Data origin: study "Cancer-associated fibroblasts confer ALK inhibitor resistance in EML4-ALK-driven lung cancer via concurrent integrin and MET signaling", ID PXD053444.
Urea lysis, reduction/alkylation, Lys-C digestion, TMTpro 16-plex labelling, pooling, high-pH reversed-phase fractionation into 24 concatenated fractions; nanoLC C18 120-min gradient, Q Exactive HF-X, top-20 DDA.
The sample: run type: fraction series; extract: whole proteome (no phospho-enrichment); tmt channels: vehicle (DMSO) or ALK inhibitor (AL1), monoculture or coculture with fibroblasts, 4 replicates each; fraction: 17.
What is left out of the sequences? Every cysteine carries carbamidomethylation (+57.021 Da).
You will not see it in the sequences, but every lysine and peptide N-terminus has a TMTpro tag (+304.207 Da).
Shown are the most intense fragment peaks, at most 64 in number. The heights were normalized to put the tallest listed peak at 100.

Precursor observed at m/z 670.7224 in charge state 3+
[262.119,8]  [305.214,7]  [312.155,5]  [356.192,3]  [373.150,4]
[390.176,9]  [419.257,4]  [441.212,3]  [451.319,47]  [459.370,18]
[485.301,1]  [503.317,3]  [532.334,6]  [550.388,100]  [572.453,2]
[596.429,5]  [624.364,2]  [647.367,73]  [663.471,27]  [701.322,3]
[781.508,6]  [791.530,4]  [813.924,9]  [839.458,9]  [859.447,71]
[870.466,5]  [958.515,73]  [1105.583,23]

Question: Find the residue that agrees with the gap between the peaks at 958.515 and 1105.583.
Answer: Taking the difference yields 147.068, in agreement with phenylalanine (F), residue mass 147.068.

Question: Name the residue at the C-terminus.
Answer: Residue: lysine (K).

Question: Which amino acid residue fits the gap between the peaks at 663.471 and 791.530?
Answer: The step is 128.059; glutamine (Q) has residue mass 128.059 and matches it.

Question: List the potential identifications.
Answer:
1) NLDPDVFNQIVK, probability 99%

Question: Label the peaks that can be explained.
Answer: 550.39: y2, 647.37: b3, 958.52: b6, 859.45: b5, 451.32: y1, 663.47: y3, 1105.58: b7, 390.18: internal-FNQ, 262.12: internal-FN, 305.21: intact tag, 312.16: internal-PDV, 791.53: y4, 419.26: b1, 701.32: internal-PDVFNQ, 356.19: internal-NQI